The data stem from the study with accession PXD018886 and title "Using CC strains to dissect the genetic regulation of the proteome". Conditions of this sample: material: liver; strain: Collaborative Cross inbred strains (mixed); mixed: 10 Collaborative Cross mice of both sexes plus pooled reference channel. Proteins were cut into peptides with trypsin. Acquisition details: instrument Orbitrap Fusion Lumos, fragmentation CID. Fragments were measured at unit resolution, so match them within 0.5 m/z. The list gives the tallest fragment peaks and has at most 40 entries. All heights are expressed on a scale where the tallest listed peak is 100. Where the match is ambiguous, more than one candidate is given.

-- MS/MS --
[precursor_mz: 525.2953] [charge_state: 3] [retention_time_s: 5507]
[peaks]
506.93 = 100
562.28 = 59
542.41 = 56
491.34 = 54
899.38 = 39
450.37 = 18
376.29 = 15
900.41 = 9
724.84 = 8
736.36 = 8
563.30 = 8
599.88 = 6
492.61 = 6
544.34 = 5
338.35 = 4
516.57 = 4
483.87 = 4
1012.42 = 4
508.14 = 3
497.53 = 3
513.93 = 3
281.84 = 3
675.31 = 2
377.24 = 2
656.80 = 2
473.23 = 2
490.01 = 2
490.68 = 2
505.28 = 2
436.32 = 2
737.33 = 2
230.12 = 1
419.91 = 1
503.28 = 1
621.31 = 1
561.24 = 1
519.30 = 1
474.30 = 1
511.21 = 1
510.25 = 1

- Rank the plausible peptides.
  (tmt)-MLFDYLADK(tmt)
Confidence: 99%
Not ruled out: -

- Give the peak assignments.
  376.29 y1; 491.34 y2; 562.28 y3; 281.84 y3²⁺; 675.31 y4; 338.35 y4²⁺; 736.36 b4; 899.38 b5; 450.37 b5²⁺; 1012.42 b6; 506.93 b6²⁺; 542.41 b7²⁺; 599.88 b8²⁺; 473.23 y2-H2O; 544.34 y3-H2O; 377.24 y1 iso1; 563.30 y3 iso1; 737.33 b4 iso1; 900.41 b5 iso1